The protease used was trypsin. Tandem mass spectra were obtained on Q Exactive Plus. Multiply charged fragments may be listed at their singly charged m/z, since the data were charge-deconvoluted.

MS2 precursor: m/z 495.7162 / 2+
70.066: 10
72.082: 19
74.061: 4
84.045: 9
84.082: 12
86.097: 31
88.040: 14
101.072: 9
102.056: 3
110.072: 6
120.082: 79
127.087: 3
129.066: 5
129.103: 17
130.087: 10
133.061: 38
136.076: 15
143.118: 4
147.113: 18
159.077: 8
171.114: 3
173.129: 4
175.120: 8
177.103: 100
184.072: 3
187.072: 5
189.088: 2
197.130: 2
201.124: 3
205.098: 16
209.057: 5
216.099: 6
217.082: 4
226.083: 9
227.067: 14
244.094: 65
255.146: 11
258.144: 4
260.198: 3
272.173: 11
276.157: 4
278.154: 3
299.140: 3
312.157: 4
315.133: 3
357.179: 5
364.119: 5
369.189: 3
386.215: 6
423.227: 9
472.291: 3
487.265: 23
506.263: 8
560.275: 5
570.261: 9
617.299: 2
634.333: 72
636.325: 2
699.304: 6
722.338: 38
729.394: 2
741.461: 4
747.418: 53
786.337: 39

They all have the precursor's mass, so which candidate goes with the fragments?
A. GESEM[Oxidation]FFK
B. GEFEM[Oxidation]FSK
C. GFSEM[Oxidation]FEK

GFSEM[Oxidation]FEK, labeled C. Matches among the b and y ions: 2 for A, 2 for B and 7 for C.

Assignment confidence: very high, 99%
Fragment assignments:
84.045 → imm. E-H2O
84.082 → imm. K-NH3
102.056 → imm. E
120.082 → imm. F
129.103 → y1-H2O
130.087 → y1-NH3
147.113 → y1
177.103 → a2
205.098 → b2
258.144 → y2-H2O
276.157 → y2
364.119 → int. SEM[Oxidation]
423.227 → y3
506.263 → y4-CH4SO
570.261 → y4
699.304 → y5
722.338 → y6-CH4SO
786.337 → y6